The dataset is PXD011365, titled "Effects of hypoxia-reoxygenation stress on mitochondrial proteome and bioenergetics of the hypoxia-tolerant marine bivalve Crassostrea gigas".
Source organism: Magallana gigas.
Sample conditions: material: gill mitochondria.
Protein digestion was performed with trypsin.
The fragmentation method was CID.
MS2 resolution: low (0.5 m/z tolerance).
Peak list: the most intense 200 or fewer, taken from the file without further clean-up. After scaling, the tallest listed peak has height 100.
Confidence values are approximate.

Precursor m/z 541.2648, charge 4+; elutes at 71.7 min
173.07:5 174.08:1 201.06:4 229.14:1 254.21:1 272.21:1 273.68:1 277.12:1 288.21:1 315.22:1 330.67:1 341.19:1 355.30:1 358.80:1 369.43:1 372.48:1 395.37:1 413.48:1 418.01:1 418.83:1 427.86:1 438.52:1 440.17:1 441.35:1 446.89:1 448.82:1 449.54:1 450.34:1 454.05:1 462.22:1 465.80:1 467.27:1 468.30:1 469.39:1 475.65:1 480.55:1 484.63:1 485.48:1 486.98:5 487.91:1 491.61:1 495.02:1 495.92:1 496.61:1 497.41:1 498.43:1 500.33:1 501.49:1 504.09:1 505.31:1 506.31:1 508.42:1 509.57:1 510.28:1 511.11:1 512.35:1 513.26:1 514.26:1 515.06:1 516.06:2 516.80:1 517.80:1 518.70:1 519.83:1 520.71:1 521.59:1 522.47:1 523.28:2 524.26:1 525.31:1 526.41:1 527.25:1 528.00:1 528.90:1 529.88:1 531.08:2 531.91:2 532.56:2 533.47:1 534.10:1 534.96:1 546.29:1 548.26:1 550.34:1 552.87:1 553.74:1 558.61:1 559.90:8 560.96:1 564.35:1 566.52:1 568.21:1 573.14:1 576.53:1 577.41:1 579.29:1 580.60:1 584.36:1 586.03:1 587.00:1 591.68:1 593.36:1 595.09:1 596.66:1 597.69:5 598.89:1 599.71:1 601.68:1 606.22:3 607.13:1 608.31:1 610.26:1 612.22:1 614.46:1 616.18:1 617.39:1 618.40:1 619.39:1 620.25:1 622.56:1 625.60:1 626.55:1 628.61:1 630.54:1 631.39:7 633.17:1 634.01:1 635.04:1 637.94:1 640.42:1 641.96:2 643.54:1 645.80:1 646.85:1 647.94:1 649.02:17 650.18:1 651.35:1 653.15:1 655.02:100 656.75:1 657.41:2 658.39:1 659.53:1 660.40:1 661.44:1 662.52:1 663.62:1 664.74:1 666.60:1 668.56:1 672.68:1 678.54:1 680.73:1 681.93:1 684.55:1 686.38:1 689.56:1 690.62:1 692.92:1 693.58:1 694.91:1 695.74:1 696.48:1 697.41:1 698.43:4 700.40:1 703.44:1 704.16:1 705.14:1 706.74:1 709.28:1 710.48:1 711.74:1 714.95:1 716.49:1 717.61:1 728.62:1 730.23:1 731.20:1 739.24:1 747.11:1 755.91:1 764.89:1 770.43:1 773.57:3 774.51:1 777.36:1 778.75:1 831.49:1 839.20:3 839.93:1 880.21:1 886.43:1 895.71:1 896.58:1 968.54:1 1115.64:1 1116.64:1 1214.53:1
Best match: SIATLMSDEVFHDVAYHAR - highly likely, 90%
Modified residues: none
Chemical formula: C95H144N26O30S
Calculated mass: 2161.0262 Da
Mass error: +1.8 ppm
Cleavages seen: 3 of 18
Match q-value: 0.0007
Order not fixed by the main ion series: S1-I2, A3-L5, M6-S7, D8-R19
Fragment ions: a2 (173.07) | b2 (201.06) | y12+++ (486.98) | y14+++ (559.90) | y17-H2O+++ or y17-NH3+++ (649.02) | y17+++ (655.02) | y6-H2O (698.43) | y14++ (839.20)